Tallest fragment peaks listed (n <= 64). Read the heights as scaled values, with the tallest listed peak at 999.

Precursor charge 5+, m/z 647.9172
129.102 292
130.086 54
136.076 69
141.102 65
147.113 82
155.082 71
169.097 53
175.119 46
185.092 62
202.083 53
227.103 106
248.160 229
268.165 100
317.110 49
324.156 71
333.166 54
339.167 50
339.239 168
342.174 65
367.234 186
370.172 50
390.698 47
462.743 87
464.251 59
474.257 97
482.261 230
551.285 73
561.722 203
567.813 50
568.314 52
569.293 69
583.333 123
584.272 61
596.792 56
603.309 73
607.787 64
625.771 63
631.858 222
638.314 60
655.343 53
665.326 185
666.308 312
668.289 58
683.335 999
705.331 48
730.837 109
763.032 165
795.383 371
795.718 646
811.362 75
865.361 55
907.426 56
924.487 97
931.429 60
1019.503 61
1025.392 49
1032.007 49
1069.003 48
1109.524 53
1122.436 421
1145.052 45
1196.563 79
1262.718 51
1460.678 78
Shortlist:
1. PGLVDSNPAPPESQEKKPLKPC(cam)C(cam)AC(cam)PETK selected as M+1 (85%)
Mods: carbamidomethylation on C22, carbamidomethylation on C23 and carbamidomethylation on C25; Molecular formula: C137H224N38O46S3; Bonds covered: 17 of 28; Protein: Cytochrome c oxidase copper chaperone (COX17, Q14061); Protein's organism: Homo sapiens
Peaks accounted for:
m/z 147.113: y1
m/z 248.160: y2
m/z 474.257: y4
m/z 705.331: y6
m/z 865.361: y7
m/z 1025.392: y8
m/z 1122.436: y9
m/z 561.722: y9(2+)
m/z 625.771: y10(2+)
m/z 1460.678: y12
m/z 730.837: y12(2+)
m/z 763.032: y19(3+)
m/z 795.383: y20(3+)
m/z 155.082: b2
m/z 268.165: b3
m/z 367.234: b4
m/z 482.261: b5
m/z 569.293: b6
m/z 683.335: b7
m/z 129.102: y1-H2O
m/z 130.086: y1-NH3
m/z 464.251: b5-H2O
m/z 551.285: b6-H2O
m/z 665.326: b7-H2O
m/z 666.308: b7-NH3
m/z 339.239: a4
m/z 655.343: a7
m/z 141.102: internal PA-CO
m/z 169.097: internal PA
m/z 202.083: internal SN
m/z 227.103: internal PE
m/z 317.110: internal DSN
m/z 324.156: internal PPE
m/z 370.172: internal SNPA
m/z 668.289: internal PPESQE
m/z 795.718: y20(3+) M+1

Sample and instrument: The sample originates from Homo sapiens. Experimental condition: clinical group: histologically normal; time: fetal; material: heart; extract: basic reversed-phase peptide fractionation; method: basic reversed-phase fractionation, LTQ Orbitrap Elite; fraction: 23. Peptides were produced with trypsin as the protease. Tandem mass spectra were obtained by HCD.